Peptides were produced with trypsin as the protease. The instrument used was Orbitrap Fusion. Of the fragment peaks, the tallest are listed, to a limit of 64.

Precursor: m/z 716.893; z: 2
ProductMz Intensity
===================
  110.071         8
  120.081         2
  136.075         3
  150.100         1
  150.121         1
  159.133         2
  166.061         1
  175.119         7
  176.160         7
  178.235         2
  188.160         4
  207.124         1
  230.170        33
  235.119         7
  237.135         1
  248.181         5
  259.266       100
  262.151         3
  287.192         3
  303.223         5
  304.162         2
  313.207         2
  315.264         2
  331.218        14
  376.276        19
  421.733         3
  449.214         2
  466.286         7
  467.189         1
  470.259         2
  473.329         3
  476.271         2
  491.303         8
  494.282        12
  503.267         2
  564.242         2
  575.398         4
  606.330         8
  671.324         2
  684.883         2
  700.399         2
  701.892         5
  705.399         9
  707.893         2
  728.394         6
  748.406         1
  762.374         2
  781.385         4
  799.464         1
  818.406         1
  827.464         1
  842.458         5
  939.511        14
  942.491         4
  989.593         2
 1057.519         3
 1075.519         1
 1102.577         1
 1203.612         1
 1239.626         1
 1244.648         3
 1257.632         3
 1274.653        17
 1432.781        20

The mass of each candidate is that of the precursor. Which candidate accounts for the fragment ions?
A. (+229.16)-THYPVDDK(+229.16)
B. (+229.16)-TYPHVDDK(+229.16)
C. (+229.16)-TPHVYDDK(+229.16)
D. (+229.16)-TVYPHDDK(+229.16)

Choose B, (+229.16)-TYPHVDDK(+229.16).

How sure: almost certain, 99%
Fragment ions:
* 376.276 = y1
* 491.303 = y2
* 606.330 = y3
* 705.399 = y4
* 842.458 = y5
* 421.733 = y5^2+
* 939.511 = y6
* 470.259 = y6^2+
* 1102.577 = y7
* 331.218 = b1
* 494.282 = b2
* 728.394 = b4
* 827.464 = b5
* 942.491 = b6
* 1057.519 = b7
* 476.271 = b2-18
* 303.223 = a1
* 466.286 = a2
* 700.399 = a4
* 799.464 = a5
* 707.893 = p-18^2+
* 1432.781 = p
* 449.214 = int. PHVD
* 467.189 = int. HVDD
* 564.242 = int. PHVDD
* 110.071 = imm(H)
* 136.075 = imm(Y)
* 230.170 = whole tag